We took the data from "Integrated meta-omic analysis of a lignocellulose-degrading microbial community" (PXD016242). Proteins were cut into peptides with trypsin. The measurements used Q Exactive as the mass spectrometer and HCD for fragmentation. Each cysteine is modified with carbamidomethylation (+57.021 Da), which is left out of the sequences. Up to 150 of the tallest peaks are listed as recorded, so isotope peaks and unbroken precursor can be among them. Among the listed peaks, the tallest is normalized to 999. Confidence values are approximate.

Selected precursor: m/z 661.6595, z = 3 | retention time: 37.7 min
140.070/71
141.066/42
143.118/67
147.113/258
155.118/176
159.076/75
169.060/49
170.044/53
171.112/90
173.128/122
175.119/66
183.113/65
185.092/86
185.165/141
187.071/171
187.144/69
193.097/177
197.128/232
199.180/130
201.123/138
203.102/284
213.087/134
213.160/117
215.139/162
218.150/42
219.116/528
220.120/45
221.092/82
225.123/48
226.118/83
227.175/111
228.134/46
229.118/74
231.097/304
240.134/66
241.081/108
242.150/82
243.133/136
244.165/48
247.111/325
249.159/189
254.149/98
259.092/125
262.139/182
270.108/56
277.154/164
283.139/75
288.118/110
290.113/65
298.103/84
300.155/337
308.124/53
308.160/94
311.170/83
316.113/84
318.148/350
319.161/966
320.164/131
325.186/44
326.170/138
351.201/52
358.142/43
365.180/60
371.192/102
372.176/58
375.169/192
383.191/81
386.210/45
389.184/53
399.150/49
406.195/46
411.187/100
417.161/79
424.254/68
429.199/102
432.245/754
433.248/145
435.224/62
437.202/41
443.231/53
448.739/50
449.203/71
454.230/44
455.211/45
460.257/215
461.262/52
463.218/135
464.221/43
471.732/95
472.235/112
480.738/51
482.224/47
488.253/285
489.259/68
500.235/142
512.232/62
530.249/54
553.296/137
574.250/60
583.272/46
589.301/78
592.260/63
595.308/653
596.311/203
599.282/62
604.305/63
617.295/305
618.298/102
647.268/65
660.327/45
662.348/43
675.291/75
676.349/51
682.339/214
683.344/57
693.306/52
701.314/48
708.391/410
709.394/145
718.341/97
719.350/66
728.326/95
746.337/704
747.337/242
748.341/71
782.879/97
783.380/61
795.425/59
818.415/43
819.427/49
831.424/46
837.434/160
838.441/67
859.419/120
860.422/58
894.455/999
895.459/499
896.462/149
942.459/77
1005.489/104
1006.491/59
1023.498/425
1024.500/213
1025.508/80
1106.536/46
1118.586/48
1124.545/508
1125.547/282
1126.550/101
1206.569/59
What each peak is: 147.11 y1+ | 262.14 y2+ | 319.16 y3+ | 432.25 y4+ | 595.31 y5+ | 708.39 y6+ | 837.43 y7+ | 894.46 y8+ | 1023.50 y9+ | 1124.55 y10+ | 247.11 b2+ | 318.15 b3+ | 375.17 b4+ | 488.25 b5+ | 617.30 b6+ | 746.34 b7+ | 859.42 b8+ | 819.43 y7-H2O+ | 1005.49 y9-H2O+ | 1106.54 y10-H2O+ | 183.11 b2-CH4SO+ | 254.15 b3-CH4SO+ | 311.17 b4-CH4SO+ | 424.25 b5-CH4SO+ | 553.30 b6-CH4SO+ | 599.28 b6-H2O+ | 682.34 b7-CH4SO+ | 728.33 b7-H2O+ | 795.43 b8-CH4SO+ | 942.46 b9-H2O+ | 1025.51 b10-CH4SO+ | 219.12 a2+ | 460.26 a5+ | 589.30 a6+ | 718.34 a7+ | 831.42 a8+ | 143.12 VA-CO internal | 159.08 EG-CO internal | 169.06 EG-H2O internal | 171.11 VA internal | 187.07 EG internal | 187.14 IT-CO internal | 197.13 IT-H2O internal | 203.10 TE-CO internal | 213.09 TE-H2O internal | 215.14 IT internal | 225.12 LE-H2O internal | 228.13 VAG internal | 231.10 TE internal | 241.08 EE-H2O internal | 242.15 AGL internal | 243.13 LE internal | 249.16 LY-CO internal | 259.09 EE internal | 270.11 TEG-H2O internal | 277.15 LY internal | 288.12 TEG internal | 298.10 EGE-H2O internal | 300.16 GLE internal | 316.11 EGE internal | 371.19 AGLE internal | 372.18 LEE internal | 406.20 ELY internal | 417.16 TEGE internal | 429.20 GLEE internal | 449.20 YIGD internal | 463.22 GELY internal | 220.12 a2+ M+1 | 320.16 y3+ M+1 | 433.25 y4+ M+1 | 461.26 a5+ M+1 | 464.22 GELY internal M+1 | 489.26 b5+ M+1 | 596.31 y5+ M+1 | 618.30 b6+ M+1 | 683.34 b7-CH4SO+ M+1 | 709.39 y6+ M+1 | 719.35 a7+ M+1 | 747.34 b7+ M+1 | 748.34 b7+ M+2 | 838.44 y7+ M+1 | 860.42 b8+ M+1 | 895.46 y8+ M+1 | 896.46 y8+ M+2 | 1006.49 y9-H2O+ M+1 | 1024.50 y9+ M+1 | 1125.55 y10+ M+1 | 1126.55 y10+ M+2
Peptide: M[Oxidation]VAGLEEITEGELYIGDK
Match confidence: 99%
Formula: C86H139N19O32S; Calculated mass: 1981.9554 Da; Error: +0.6 ppm; Share of listed intensity explained: 78%; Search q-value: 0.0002; From protein: ABC transporter related protein (Cthe_1862, A3DGK4); Protein's organism: Acetivibrio thermocellus; Neutral mass: 1981.957 Da